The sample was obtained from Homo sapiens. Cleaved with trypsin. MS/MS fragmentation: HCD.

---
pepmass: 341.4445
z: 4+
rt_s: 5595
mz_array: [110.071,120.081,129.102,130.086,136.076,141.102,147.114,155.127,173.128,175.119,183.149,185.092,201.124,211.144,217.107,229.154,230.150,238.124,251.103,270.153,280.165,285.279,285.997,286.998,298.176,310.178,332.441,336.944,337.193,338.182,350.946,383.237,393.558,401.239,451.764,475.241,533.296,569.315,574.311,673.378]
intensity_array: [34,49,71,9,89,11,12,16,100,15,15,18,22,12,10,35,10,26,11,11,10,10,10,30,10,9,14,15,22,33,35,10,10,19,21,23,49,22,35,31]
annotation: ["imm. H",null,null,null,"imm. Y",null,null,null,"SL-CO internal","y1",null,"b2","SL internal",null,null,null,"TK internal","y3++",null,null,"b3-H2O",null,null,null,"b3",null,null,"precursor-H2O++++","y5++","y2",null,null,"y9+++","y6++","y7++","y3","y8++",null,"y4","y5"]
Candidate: PSLYTKVVHYR
P(correct): 0.99
Runners-up: -
Monoisotopic mass: 1361.7456 Da; Mass error: +2.4 ppm; Intensity explained: 60%; Protein: Prostate-specific antigen (KLK3, P07288); Position in protein: 240-250; Organism: Homo sapiens